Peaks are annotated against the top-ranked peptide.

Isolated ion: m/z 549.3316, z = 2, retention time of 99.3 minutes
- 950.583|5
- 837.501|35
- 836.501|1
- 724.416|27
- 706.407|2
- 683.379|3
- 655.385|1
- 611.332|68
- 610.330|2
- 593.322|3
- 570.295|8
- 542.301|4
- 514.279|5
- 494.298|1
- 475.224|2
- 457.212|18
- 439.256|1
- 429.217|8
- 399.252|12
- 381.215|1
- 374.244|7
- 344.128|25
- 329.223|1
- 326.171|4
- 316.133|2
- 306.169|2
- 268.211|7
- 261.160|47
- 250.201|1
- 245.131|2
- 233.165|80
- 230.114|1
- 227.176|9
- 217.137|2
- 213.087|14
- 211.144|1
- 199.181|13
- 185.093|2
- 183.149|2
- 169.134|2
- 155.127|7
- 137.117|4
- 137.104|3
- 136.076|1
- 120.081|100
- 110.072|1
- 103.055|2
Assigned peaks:
ion	m/z
imm(F)	120.081
y1-H2O	137.117
y1	155.127
int(LP-CO)	183.149
int(PD-CO)	185.093
int(LI-CO)	199.181
int(LP)	211.144
int(PD)	213.087
int(ML-CO)	217.137
int(LI)	227.176
a2	233.165
int(ML)	245.131
y2-H2O	250.201
b2	261.160
y2	268.211
y5(2+)	306.169
int(LPD)	326.171
int(PDM)	344.128
b3	374.244
y3	399.252
int(ILPD)	439.256
int(LPDM)	457.212
y4	514.279
y5-H2O	593.322
y5	611.332
y6-H2O	706.407
y6	724.416
y7	837.501
y8	950.583
Top hit: FLILPDMLK[Label:13C(6)15N(2)]
Confidence in the match: 99%
Mods: a heavy SILAC label on K9
Elemental formula: C47[13C]6H88N8[15N]2O12S
Monoisotopic mass: 1096.6446 Da
Precursor error: +3.7 ppm
Intensity explained: 92%
Source protein: Small nuclear ribonucleoprotein Sm D3 (SNRPD3, P62318)
Protein's organism: Homo sapiens
Measured neutral mass: 1096.649 Da
Stretches of unproven order: none

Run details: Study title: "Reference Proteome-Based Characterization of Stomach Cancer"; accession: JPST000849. Sample origin: Homo sapiens. The sample: strain: MKN-45; material: cells; health: stomach cancer; fraction: fraction 7. The proteins had been digested by trypsin. The peptide ions were fragmented by HCD; the mass spectrometer was Q Exactive.